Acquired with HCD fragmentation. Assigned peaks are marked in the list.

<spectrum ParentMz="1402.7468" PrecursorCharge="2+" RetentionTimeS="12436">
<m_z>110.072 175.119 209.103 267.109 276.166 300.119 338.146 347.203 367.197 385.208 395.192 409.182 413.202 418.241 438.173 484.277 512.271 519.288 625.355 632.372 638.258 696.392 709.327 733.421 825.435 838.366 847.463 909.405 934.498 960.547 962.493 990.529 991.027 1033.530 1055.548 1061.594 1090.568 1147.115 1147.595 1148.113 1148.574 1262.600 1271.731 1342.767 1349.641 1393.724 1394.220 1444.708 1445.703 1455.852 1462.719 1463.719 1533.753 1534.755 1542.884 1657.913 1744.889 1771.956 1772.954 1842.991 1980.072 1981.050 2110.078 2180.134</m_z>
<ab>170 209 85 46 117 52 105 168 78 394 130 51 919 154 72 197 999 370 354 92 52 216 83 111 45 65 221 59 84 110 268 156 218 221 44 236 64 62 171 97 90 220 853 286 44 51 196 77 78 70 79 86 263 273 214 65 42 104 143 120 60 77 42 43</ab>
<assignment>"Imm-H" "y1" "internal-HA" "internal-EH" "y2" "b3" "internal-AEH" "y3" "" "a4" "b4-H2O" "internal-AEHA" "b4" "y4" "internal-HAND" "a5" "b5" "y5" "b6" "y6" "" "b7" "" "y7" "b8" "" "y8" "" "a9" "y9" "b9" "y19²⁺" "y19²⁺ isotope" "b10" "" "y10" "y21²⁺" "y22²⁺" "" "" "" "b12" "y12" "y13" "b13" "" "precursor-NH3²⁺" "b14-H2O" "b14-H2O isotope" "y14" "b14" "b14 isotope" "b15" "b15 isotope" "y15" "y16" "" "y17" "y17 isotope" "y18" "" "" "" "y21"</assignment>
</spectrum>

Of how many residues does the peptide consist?
Its length is 27 residues.

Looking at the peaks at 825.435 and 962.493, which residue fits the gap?
Spacing 137.058 -> histidine (H), residue mass 137.059.

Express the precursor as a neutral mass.
2803.479 Da = 2 × (m/z − 1.00728).

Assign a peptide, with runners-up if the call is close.
1. [-17.0265]-QSTLVIAEHANDSLAPITLNTITAATR - 99%

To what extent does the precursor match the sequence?
Referenced to the computed m/z of 1402.7431, the error is +2.7 ppm.